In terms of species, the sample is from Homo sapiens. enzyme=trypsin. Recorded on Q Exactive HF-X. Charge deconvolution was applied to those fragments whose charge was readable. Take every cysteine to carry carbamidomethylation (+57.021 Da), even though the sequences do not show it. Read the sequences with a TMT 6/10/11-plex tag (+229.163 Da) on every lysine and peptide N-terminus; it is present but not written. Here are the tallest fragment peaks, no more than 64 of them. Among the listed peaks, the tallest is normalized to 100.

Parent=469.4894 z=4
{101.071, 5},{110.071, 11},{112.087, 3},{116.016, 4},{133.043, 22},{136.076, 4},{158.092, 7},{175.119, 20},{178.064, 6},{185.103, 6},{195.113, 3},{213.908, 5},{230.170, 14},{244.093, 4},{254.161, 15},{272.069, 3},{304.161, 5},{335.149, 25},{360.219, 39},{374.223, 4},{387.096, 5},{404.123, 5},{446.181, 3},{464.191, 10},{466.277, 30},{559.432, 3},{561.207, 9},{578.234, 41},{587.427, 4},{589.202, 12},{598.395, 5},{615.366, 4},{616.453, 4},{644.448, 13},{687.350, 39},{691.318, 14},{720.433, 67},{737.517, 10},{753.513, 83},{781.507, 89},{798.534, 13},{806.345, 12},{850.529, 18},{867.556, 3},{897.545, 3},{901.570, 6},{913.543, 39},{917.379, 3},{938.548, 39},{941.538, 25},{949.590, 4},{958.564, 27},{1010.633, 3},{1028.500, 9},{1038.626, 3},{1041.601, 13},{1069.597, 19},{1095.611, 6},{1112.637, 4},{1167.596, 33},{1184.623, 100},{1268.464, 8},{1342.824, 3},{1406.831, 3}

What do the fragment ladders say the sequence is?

From precursor m/z 469.4894 and charge 4+, the neutral mass comes to 1873.928 Da.

y series, read from the C-terminus, beginning at water plus a proton (19.018):
y1 175.119: +156.101 = R
y2 335.149: +160.030 = C(+57.02)
y3 464.191: +129.042 = E
y4 578.234: +114.043 = N
y5 691.318: +113.084 = L/I
y6 806.345: +115.027 = D
Final y -> MH+: 1068.59 = a gap, left open

Series: b; read from: N-terminus; start: a proton (1.007):
b1 587.427: +586.420 = K(+229.16) with the terminal +229.16
b2 644.448: +57.021 = G
b3 781.507: +137.059 = H
b4 941.538: +160.031 = C(+57.02)
b5 1069.597: +128.059 = Q
b6 1184.623: +115.026 = D

The peptide in the match is KGHCQDINECR, at 1873.929 Da by calculation. Note that the steps do not separate L from I.

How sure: high, 99%
Identified fragments:
  101.07 Imm-Q
  110.07 Imm-H
  112.09 Imm-R-NH3
  133.04 Imm-C(cam)
  158.09 y1-NH3
  175.12 y1
  230.17 cleaved tag
  244.09 internal-QD
  335.15 y2
  404.12 internal-CQD
  446.18 y3-H2O
  464.19 y3
  559.43 a1
  561.21 y4-NH3
  578.23 y4
  587.43 b1
  616.45 a2
  644.45 b2
  691.32 y5
  753.51 a3
  781.51 b3
  806.35 y6
  913.54 a4
  917.38 y7-NH3
  941.54 b4
  1041.60 a5
  1069.60 b5
  1167.60 b6-NH3
  1184.62 b6